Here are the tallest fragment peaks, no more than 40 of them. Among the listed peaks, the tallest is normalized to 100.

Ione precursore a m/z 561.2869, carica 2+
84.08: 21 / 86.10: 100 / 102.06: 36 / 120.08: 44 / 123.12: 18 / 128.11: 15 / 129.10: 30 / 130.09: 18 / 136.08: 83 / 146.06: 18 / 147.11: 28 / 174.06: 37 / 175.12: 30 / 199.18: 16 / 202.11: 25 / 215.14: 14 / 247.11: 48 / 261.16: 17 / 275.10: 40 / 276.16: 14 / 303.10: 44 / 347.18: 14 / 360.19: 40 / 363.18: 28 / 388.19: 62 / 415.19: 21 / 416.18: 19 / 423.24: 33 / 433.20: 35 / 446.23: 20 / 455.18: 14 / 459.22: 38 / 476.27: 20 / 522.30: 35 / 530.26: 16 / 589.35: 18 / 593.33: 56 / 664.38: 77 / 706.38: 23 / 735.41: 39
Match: (+42.01)-MEIIFGQNK
ID confidence: 0.99
Elemental formula: C50H80N12O15S | Monoisotopic mass: 1120.5587 Da | Cleavages seen: 6 of 8 | Taxon: Mus musculus | Precursor neutral mass: 1120.559 Da
Peak identities:
mz,ion
84.08,imm(K-NH3)
86.10,imm(L/I)
102.06,imm(E)
120.08,imm(F)
129.10,y1-H2O
130.09,y1-NH3
146.06,a1
147.11,y1
174.06,b1
261.16,y2
275.10,a2
303.10,b2
388.19,a3
416.18,b3
446.23,y4
706.38,y6

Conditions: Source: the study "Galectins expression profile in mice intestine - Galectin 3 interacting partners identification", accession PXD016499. The biological source of the sample is Mus musculus. Recorded for this sample: strain: C57BL/6; material: jejunum enterocytes. Digestion enzyme: trypsin. Spectra were acquired by HCD fragmentation.